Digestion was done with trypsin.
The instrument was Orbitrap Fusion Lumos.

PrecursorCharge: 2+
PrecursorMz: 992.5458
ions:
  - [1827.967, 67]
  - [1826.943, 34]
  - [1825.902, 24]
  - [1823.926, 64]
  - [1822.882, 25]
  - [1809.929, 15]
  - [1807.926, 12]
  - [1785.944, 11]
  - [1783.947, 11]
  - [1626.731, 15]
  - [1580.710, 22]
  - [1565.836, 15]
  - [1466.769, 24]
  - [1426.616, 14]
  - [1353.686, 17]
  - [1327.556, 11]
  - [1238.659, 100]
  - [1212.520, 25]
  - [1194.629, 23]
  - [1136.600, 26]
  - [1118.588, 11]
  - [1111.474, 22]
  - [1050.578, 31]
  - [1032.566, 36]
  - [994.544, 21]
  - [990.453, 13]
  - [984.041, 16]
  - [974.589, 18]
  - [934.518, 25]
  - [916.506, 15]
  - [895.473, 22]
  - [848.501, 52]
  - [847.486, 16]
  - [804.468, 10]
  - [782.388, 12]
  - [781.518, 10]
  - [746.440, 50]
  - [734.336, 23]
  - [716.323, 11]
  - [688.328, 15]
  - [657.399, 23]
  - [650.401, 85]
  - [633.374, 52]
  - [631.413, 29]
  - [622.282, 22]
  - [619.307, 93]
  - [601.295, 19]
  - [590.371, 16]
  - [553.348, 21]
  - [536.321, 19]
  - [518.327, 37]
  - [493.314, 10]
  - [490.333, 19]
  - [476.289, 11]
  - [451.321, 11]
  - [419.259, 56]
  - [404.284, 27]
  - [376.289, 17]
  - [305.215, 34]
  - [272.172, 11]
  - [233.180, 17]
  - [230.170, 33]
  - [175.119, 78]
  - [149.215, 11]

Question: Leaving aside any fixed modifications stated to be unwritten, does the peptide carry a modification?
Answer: Yes, namely a TMTpro tag on the N-terminus and oxidation on W7.

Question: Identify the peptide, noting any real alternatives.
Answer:
#1 (+304.21)-NVLDTSW(+15.99)PTPPPALR | high, 90%

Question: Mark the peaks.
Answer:
y11 1238.659
y6 650.401
y1 175.119
b1 419.259
y6-NH3 633.374
y8 848.501
b4 746.440
b2 518.327
y9-H2O 1032.566
cleaved tag 305.215
y9 1050.578
b3 631.413
b7 1136.600
b6 934.518
y13 1466.769
y5 553.348
a2 490.333
y5-NH3 536.321
y12 1353.686
b5 847.486
precursor-NH3++ 984.041
b6-H2O 916.506
y14 1565.836
b7-H2O 1118.588
internal PPPAL 476.289

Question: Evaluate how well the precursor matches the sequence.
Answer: Computed m/z 992.5448, giving +1.0 ppm error.

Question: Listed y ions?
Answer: y1, y5, y6, y8, y9, y11, y12, y13 and y14.

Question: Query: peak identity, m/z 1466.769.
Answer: m/z 1466.769 is assigned as y13, that is, the last 13 residues (LDTSWPTPPPALR), charge 1+.